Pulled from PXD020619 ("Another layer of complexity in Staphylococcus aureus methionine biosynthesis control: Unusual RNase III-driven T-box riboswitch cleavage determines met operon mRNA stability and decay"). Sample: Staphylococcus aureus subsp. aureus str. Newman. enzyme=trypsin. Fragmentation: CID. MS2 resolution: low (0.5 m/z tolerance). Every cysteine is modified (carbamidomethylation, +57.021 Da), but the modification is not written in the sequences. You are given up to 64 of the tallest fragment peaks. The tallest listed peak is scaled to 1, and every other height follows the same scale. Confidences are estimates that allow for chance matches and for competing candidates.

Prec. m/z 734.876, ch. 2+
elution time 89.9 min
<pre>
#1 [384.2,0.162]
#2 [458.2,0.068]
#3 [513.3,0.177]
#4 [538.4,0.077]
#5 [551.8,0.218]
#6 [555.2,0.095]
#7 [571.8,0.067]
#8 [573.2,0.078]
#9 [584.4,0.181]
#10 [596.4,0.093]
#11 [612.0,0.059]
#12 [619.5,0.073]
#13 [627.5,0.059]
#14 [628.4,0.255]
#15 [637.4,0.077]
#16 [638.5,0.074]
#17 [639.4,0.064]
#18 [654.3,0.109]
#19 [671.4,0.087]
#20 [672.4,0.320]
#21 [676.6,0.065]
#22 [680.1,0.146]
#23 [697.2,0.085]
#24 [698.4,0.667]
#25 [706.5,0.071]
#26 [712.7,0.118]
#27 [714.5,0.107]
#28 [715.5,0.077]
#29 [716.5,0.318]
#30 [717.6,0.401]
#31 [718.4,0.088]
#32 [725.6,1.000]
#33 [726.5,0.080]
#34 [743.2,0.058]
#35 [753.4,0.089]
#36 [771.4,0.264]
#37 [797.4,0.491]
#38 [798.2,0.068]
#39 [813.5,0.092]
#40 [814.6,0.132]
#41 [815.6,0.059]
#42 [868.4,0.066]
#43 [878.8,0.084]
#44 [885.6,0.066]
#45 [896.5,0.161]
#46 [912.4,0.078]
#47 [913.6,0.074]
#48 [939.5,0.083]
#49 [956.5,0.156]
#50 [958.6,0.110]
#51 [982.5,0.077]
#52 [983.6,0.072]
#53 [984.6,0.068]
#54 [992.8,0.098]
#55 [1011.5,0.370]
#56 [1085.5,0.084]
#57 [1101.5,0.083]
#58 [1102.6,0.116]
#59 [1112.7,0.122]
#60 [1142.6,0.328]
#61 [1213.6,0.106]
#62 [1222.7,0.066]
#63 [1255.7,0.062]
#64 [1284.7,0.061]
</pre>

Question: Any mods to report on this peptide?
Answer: Yes, it is modified: a heavy SILAC label on R14.

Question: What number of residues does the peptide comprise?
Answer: It contains 14 residues.

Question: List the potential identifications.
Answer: GGVIMDVVNAEQAR(+10)
Probability: 0.99
Close rivals: n/a

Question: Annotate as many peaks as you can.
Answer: 384.2: y3+, 458.2: b5+, 513.3: y4+, 555.2: b6-H2O+, 571.8: y10++, 573.2: b6+, 584.4: y5+, 628.4: y11++, 654.3: b7-H2O+, 672.4: b7+, 698.4: y6+, 706.5: y13++, 725.6: prec-H2O++, 753.4: b8-H2O+, 771.4: b8+, 797.4: y7+, 868.4: b9-NH3+, 885.6: b9+, 896.5: y8+, 939.5: b10-NH3+, 956.5: b10+, 1011.5: y9+, 1085.5: b11+, 1142.6: y10+, 1213.6: b12+, 1255.7: y11+, 1284.7: b13+

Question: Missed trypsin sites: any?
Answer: Zero missed sites.

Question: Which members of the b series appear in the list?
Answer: b5, b6, b7, b8, b9, b10, b11, b12 and b13.

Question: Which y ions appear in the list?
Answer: y3, y4, y5, y6, y7, y8, y9, y10, y11 and y13.